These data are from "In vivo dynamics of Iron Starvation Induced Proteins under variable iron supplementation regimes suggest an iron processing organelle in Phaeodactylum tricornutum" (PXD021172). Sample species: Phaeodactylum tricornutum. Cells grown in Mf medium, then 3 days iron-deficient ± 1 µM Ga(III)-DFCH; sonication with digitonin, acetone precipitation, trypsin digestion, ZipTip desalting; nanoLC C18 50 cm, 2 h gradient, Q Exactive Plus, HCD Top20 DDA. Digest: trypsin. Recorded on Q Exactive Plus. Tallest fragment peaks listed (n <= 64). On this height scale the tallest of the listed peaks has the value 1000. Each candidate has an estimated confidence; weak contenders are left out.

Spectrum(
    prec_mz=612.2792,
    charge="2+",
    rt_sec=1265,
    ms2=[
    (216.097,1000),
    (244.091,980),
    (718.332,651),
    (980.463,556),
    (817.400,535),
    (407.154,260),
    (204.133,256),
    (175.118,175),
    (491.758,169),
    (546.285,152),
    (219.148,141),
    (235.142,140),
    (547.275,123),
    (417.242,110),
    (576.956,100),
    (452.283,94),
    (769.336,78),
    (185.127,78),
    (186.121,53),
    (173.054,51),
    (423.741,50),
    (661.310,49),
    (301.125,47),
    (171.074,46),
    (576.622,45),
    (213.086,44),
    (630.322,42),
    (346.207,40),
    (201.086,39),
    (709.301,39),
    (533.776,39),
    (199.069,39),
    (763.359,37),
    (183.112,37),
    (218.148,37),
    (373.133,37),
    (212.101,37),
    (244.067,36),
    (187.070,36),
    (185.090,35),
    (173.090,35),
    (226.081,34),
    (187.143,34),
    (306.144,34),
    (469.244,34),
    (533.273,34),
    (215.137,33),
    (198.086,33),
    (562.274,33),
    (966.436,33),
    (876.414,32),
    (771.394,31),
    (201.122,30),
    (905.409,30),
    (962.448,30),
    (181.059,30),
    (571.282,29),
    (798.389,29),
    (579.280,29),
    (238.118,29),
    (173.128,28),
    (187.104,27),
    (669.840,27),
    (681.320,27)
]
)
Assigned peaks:
  218.148 y2 +AK
  346.207 y3 +Q
  417.242 y4 +A
  546.285 y5 +E
  661.310 y6 +D
  718.332 y7 +G
  817.400 y8 +V
  980.463 y9 +Y
  173.054 b1 +[Carbamidomethyl]-D
  244.091 b2 +A
  407.154 b3 +Y
  201.122 y2-NH3
  962.448 y9-H2O
  226.081 b2-H2O
  216.097 a2
  173.090 internal EA-CO
  201.086 internal EA
  373.133 internal GDEA
Sequences that fit:
  [Carbamidomethyl]-DAYVGDEAQAK: 0.60
  D[Carbamidomethyl]AYVGDEAQAK: 0.25
The doubt is over which residue is modified.
Observed mass: 1222.544 Da